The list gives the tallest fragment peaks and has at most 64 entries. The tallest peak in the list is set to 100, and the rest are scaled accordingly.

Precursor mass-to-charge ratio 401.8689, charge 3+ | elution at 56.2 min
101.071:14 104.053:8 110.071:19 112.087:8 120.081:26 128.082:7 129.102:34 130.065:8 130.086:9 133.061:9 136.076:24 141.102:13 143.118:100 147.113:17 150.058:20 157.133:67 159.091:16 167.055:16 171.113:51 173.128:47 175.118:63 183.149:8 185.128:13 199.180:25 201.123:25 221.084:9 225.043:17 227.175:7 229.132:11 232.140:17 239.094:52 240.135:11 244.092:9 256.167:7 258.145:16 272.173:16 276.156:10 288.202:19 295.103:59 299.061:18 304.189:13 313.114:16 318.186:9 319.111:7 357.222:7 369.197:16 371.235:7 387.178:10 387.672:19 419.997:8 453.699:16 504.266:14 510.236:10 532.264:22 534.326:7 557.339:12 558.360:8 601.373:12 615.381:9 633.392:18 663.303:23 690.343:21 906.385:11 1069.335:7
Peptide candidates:
#1 ALLDQMYHGR (almost certain, 99%)
Mods: none
Mass error: -1.5 ppm
Explained intensity: 29%
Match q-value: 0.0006
Protein's organism: Marchantia polymorpha
Fragment ions: 101.071 = Q immonium; 104.053 = M immonium; 110.071 = H immonium; 112.087 = R-17 immonium; 136.076 = Y immonium; 157.133 = a2; 175.118 = y1; 185.128 = b2; 232.140 = y2; 369.197 = y3; 387.672 = y6-17(2+); 453.699 = y7(2+); 510.236 = y8(2+); 532.264 = y4; 663.303 = y5; 906.385 = y7

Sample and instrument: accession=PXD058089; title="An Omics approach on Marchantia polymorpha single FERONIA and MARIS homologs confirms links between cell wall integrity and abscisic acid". The material is from Marchantia polymorpha. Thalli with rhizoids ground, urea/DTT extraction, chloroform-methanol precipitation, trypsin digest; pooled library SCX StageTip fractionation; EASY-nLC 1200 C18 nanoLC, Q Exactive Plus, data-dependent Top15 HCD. Sample conditions: run type: fraction series; material: thallus with rhizoids; pooled conditions: Tak-1, Tak-2, Mpfer-1, Mpmri-1; extract: strong cation exchange fractionation; fraction: SCX fraction 8. Digestion enzyme: trypsin. The instrument in this experiment was Q Exactive Plus; ions were fragmented by HCD.